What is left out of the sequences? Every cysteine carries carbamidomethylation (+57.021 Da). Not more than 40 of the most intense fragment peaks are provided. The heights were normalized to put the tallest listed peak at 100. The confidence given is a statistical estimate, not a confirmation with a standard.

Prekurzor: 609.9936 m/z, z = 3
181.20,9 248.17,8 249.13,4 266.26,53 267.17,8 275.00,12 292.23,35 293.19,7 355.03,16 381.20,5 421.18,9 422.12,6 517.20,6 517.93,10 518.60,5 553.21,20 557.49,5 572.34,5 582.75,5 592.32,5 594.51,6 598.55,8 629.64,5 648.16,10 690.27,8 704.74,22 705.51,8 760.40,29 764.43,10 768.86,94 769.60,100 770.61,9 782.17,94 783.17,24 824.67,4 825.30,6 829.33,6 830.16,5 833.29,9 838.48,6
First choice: YQELQITAGK(+6)HGDDLK(+6) (prob. 0.99)
Chemical formula: C67[13C]12H126N22O27 | Precursor error: +1.3 ppm | Share of listed intensity explained: 60% | Bond coverage: 9 of 15 | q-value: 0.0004 | Source protein: Keratin, type II cytoskeletal 1b (Krt77, Q6IFZ6) | Residues: 364-379 | Taxon: Mus musculus | Order taken from the database: Q5-K10, G12-D13
Explained peaks: 248.17 y2-H2O | 266.26 y2 | 275.00 b2-NH3 | 292.23 b2 | 381.20 y3 | 421.18 b3 | 517.20 b4-NH3 | 553.21 y5 | 648.16 y12++ | 690.27 y6 | 704.74 y13++ | 760.40 y14-NH3++ or y14-H2O++ | 768.86 y14++ | 782.17 b14++ | 833.29 y15++ | 838.48 b15++

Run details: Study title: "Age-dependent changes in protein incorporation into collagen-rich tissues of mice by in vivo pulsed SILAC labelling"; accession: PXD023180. Sample from Mus musculus. Bone/cartilage: DTT/IAA, 4 M GuHCl, trypsin; plasma and cryomilled skin: urea/SDS extraction, methanol/chloroform precipitation, trypsin; C18 SPE. Nano-LC (50 cm EASY-Spray, 60 min gradient) on Orbitrap Fusion Lumos or Q Exactive HF. Conditions of this sample: treatment: pulsed SILAC heavy lysine diet. Digest: trypsin. For these spectra the fragmentation method was CID. Fragment tolerance: 0.5 m/z.